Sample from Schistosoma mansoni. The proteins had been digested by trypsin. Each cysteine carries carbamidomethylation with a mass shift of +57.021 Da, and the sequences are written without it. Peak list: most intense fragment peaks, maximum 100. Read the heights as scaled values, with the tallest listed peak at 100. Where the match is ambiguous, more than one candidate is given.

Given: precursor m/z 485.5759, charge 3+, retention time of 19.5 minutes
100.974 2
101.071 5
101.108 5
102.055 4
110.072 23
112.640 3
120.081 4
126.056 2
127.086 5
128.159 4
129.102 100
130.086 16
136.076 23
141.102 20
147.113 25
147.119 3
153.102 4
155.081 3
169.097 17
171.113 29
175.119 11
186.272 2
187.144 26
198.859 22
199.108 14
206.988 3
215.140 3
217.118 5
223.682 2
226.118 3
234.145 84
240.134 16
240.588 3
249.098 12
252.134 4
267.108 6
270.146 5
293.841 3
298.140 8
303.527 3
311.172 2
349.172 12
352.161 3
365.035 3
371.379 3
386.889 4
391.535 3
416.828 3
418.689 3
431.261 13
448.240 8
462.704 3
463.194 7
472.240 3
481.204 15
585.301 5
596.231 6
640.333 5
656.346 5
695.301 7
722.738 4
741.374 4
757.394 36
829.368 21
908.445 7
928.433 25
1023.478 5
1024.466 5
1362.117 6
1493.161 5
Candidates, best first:
1. TPAEKVDEHVDSK: 0.99
Modified residues: none
Chemical formula: C61H99N17O24
Precursor mass error: +0.7 ppm
Backbone bonds with an ion: 10 of 12
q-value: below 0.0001
Source protein: ATP-dependent Clp protease proteolytic subunit (A0A3Q0KVD5)
Position in protein: 188-200
Organism: Schistosoma mansoni
Precursor neutral mass: 1453.706 Da
Residues the ladder does not order: T1-P2, E4-K5
Peak labels: 129.102 y1-H2O; 234.145 y2; 171.113 a2; 928.433 y8; 147.113 y1; 110.072 imm. H; 829.368 y7; 130.086 y1-NH3; 481.204 VDEH internal; 199.108 b2; 349.172 y3; 298.140 PAE internal; 448.240 y4; 640.333 PAEKVD internal; 585.301 y5; 101.108 imm. K; 217.118 y2-NH3; 270.146 b3; 252.134 b3-H2O; 741.374 b7; 102.055 imm. E; 352.161 HVD internal; 472.240 EKVD internal